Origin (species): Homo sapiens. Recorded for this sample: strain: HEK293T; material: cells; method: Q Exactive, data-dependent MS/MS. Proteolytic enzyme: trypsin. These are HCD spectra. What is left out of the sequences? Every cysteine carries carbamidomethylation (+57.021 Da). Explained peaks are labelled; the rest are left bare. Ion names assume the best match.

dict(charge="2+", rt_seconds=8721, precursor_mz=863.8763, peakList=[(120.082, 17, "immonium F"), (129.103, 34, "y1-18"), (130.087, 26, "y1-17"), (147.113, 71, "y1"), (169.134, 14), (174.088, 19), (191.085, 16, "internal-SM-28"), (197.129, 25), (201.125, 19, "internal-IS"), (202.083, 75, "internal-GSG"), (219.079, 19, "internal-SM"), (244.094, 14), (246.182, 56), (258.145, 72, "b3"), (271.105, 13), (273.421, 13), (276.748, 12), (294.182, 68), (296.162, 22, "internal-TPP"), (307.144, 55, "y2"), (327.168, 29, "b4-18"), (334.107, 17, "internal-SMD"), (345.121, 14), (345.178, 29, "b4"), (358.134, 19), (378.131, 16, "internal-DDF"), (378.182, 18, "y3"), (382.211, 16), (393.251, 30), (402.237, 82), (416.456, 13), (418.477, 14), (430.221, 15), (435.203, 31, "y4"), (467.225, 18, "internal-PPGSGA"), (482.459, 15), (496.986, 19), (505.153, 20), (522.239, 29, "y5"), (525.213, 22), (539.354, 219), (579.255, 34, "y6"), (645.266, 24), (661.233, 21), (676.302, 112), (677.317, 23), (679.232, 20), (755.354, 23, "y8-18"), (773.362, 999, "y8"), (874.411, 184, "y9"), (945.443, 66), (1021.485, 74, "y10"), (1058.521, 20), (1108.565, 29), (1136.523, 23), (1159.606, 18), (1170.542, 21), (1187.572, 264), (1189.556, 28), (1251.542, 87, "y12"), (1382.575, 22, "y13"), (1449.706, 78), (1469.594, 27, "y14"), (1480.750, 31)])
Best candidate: SGISMDDFTPPGSGACK
Confidence: 0.99
Chemical formula: C71H111N19O27S2
Explained intensity: 58%
Bonds covered: 12 of 16
From protein: Peroxynitrite isomerase THAP4 (THAP4, Q8WY91)
Species: Homo sapiens
Neutral mass: 1725.738 Da